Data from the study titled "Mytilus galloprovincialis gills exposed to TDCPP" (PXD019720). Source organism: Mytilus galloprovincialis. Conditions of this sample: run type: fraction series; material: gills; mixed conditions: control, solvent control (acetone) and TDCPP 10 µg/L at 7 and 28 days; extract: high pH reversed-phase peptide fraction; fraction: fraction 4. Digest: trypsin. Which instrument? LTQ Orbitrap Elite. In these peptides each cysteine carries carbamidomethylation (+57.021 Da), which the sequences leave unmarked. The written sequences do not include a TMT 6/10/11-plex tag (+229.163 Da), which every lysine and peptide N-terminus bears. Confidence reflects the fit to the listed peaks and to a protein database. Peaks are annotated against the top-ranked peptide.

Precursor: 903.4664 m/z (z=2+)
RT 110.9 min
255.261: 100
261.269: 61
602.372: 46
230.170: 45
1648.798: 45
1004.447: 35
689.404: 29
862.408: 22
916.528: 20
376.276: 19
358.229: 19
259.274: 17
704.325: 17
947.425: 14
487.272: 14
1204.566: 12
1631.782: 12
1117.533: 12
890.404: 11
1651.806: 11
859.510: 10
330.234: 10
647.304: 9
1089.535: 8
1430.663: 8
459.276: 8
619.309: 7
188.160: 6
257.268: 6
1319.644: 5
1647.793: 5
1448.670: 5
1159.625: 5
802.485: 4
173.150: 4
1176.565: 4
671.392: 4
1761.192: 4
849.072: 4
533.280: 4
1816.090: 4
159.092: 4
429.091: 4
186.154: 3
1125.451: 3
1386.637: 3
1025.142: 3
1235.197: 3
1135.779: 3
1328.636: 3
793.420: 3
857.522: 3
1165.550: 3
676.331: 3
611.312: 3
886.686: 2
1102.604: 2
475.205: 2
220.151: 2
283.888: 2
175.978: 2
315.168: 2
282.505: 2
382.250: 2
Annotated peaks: 376.276 y1 +K; 602.372 y3 +PE; 689.404 y4 +S; 802.485 y5 +I; 859.510 y6 +G; 916.528 y7 +G; 1102.604 y8 +W; 1159.625 y9 +G; 358.229 b1 +Q; 487.272 b2 +E; 647.304 b3 +C; 704.325 b4 +G; 890.404 b5 +W; 947.425 b6 +G; 1004.447 b7 +G; 1117.533 b8 +I; 1204.566 b9 +S; 1430.663 b11 +PE; 671.392 y4-H2O; 330.234 a1; 459.276 a2; 619.309 a3; 676.331 a4; 862.408 a5; 1089.535 a8; 1176.565 a9; 315.168 internal-GGIS; 159.092 imm W; 230.170 cleaved tag
Peptide call: QECGWGGISPEK
Certainty: 99%
Runners-up: none in contention
Modified residues: only the fixed ones | Calculated monoisotopic mass: 1804.9184 Da | Precursor error: -0.1 ppm | Precursor neutral mass: 1804.918 Da